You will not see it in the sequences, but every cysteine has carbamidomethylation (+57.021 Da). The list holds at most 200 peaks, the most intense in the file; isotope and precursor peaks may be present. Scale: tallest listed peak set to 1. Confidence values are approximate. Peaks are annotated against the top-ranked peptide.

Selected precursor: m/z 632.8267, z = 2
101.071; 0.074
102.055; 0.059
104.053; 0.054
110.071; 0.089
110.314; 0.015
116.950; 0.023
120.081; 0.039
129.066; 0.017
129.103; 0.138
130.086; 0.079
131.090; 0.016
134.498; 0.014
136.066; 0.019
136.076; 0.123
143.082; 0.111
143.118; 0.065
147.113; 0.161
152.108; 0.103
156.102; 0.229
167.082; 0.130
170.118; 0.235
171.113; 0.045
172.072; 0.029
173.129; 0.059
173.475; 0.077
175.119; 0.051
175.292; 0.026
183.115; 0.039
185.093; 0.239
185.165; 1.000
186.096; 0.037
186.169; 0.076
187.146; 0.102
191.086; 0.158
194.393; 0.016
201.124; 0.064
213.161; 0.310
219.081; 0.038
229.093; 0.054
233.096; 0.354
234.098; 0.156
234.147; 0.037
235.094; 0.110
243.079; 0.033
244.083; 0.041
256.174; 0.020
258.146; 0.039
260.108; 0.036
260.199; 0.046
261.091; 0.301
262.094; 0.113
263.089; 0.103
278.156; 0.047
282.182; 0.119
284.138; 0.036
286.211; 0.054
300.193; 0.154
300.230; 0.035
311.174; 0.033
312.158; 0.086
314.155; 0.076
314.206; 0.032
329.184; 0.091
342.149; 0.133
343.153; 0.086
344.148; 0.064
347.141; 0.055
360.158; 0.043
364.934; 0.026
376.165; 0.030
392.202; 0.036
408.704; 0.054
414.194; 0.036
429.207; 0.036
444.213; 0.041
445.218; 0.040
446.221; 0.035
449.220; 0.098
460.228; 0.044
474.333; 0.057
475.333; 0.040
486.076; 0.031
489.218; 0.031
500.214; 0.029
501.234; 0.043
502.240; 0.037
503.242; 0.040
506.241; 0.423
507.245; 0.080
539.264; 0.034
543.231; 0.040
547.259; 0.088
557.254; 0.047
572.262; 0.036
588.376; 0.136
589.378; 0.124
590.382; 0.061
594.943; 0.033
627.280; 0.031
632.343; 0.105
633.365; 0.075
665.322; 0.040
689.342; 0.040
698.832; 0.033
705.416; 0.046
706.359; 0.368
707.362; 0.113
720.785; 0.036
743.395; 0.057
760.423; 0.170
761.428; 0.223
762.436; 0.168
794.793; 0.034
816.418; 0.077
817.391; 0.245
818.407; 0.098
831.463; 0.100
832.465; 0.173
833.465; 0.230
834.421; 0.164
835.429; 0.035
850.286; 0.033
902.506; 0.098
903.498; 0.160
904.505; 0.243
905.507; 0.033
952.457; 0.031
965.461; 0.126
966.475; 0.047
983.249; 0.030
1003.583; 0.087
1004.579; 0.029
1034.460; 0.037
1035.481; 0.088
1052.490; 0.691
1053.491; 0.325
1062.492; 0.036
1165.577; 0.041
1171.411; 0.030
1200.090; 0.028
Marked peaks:
147.113  y1
278.156  y2
392.202  y3
449.220  y4
506.241  y5
706.359  y6
834.421  y7
965.461  y8
1052.490  y9
1165.577  y10
213.161  b2
300.193  b3
129.103  y1-H2O
130.086  y1-NH3
489.218  y5-NH3
817.391  y7-NH3
282.182  b3-H2O
185.165  a2
229.093  int GGN
347.141  int SMQ
460.228  int MQK(lac)
547.259  int SMQK(lac)
101.071  immonium Q
104.053  immonium M
131.090  y1-NH3 13C
186.169  a2 13C
507.245  y5 13C
707.362  y6 13C
835.429  y7 13C
1053.491  y9 13C
Peptide: VISMQK(lac)GGNMK
Confidence: 0.90
Monoisotopic mass: 1263.6315 Da
Intensity explained: 39%
Cleavages seen: 10 of 10
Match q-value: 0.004

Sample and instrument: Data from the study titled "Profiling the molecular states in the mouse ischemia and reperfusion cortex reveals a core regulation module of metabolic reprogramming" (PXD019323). The sample analysed here came from Mus musculus. Digestion protease: trypsin. Fragmentation was carried out by HCD, with Q Exactive Plus as the instrument.